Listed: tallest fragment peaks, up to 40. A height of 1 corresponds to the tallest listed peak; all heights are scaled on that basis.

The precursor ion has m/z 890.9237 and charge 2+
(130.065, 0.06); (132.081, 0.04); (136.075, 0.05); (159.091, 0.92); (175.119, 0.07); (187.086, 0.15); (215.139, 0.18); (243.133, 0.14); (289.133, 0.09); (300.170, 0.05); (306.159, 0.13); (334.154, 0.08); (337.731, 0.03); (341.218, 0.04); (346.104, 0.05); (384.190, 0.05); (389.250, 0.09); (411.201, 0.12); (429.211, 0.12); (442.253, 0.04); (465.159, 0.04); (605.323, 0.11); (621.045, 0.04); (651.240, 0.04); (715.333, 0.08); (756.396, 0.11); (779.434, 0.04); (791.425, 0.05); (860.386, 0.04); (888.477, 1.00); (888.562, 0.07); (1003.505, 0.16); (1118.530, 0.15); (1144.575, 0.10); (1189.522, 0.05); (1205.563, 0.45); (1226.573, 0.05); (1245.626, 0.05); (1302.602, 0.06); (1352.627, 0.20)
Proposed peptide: ELWFSDDPSVTDTLR [secure]
Monoisotopic mass: 1779.8315 Da
Backbone bonds with an ion: 10 of 14
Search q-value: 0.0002
Protein match: Apoptosis-inducing factor 1, mitochondrial (AIFM1, A0A671W916)
Location: 383-397
Labelled peaks:
(130.065, 0.06) = n/a; (132.081, 0.04) = n/a; (136.075, 0.05) = n/a; (159.091, 0.92) = imm W; (175.119, 0.07) = y1; (187.086, 0.15) = n/a; (215.139, 0.18) = a2; (243.133, 0.14) = b2; (289.133, 0.09) = n/a; (300.170, 0.05) = int LW; (306.159, 0.13) = int WF-28; (334.154, 0.08) = int WF; (337.731, 0.03) = n/a; (341.218, 0.04) = n/a; (346.104, 0.05) = n/a; (384.190, 0.05) = n/a; (389.250, 0.09) = y3; (411.201, 0.12) = b3-18; (429.211, 0.12) = b3; (442.253, 0.04) = n/a; (465.159, 0.04) = int FSDD; (605.323, 0.11) = y5; (621.045, 0.04) = n/a; (651.240, 0.04) = n/a; (715.333, 0.08) = n/a; (756.396, 0.11) = n/a; (779.434, 0.04) = n/a; (791.425, 0.05) = y7; (860.386, 0.04) = n/a; (888.477, 1.00) = y8; (888.562, 0.07) = n/a; (1003.505, 0.16) = y9; (1118.530, 0.15) = y10; (1144.575, 0.10) = n/a; (1189.522, 0.05) = n/a; (1205.563, 0.45) = y11; (1226.573, 0.05) = n/a; (1245.626, 0.05) = n/a; (1302.602, 0.06) = n/a; (1352.627, 0.20) = y12

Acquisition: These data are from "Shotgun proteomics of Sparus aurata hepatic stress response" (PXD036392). The sample is from Sparus aurata. The sample: material: liver; trial: hypoxia; time: 48 h. Digest: trypsin. The mass spectrometer was Q Exactive.